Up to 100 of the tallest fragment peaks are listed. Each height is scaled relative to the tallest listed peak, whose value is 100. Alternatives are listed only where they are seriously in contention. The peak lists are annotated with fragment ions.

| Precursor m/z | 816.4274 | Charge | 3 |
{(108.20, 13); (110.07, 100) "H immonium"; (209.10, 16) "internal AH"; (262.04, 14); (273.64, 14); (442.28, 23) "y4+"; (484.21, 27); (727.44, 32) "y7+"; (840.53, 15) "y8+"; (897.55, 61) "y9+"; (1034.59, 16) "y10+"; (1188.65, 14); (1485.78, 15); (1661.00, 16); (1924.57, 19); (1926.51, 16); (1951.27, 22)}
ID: SESAHFDLGITTGPHGLSVVPGLR
Certainty: 60%

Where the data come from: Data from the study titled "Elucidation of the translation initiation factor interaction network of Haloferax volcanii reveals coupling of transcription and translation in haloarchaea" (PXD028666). The sample analysed here came from Haloferax volcanii. Sample conditions: material: cytoplasmic extract, nickel affinity eluate; extract: His6-tag co-affinity isolation, tryptic digest. The protease used was trypsin. Mass spectrometer: LTQ Orbitrap Velos. Fragmentation method: HCD.